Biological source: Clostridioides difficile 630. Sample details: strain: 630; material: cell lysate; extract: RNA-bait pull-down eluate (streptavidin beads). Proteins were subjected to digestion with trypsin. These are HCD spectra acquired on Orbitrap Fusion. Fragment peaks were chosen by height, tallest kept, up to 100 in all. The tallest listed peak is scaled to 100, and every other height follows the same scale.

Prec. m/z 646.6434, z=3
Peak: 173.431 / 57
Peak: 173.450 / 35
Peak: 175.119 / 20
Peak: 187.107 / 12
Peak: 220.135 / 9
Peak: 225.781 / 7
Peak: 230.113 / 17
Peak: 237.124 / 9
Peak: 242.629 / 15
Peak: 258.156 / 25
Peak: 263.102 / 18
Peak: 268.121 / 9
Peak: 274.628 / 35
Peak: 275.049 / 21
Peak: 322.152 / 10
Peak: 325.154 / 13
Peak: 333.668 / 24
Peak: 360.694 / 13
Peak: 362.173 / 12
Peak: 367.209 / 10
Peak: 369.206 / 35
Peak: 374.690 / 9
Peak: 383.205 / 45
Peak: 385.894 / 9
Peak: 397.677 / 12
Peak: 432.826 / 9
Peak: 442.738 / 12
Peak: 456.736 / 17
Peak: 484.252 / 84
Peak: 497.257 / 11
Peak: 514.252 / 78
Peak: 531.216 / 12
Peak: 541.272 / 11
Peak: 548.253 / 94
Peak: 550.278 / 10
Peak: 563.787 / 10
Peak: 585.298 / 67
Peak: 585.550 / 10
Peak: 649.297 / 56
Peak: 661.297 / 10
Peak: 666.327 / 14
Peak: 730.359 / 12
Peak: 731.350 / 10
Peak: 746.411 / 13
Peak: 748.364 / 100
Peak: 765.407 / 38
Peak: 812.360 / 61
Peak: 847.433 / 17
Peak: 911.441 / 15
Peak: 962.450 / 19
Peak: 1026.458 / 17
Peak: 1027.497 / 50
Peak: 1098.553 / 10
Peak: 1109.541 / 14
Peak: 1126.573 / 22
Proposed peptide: KTHNQGVFDVYTPEM[Oxidation]R (99%)
Calculated monoisotopic mass: 1936.9101 Da | Precursor error: -0.9 ppm | Intensity explained: 73% | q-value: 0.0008 | Protein match: Formate acetyltransferase (plfB, Q189V5) | Residues: 135-150 | Species: Clostridioides difficile | Stretches of unproven order: K1-H3, N4-G6, P13-E14
Marked peaks: 175.119 -> y1, 242.629 -> y4-CH4SO++, 258.156 -> y2-CH4SO, 263.102 -> int FD, 274.628 -> y4++, 322.152 -> y2, 325.154 -> y5++, 333.668 -> b6++, 362.173 -> int VFD, 367.209 -> b3, 374.690 -> b7-NH3++, 383.205 -> b7++, 397.677 -> y6-H2O++, 456.736 -> b8++, 484.252 -> y4-CH4SO, 514.252 -> b9++, 531.216 -> y4-NH3, 548.253 -> y4, 563.787 -> b10++, 585.298 -> y5-CH4SO, 649.297 -> y5, 666.327 -> b6, 748.364 -> b7-NH3, 765.407 -> b7, 812.360 -> y6, 847.433 -> y7-CH4SO, 911.441 -> y7, 1026.458 -> y8, 1027.497 -> b9, 1109.541 -> b10-NH3, 1126.573 -> b10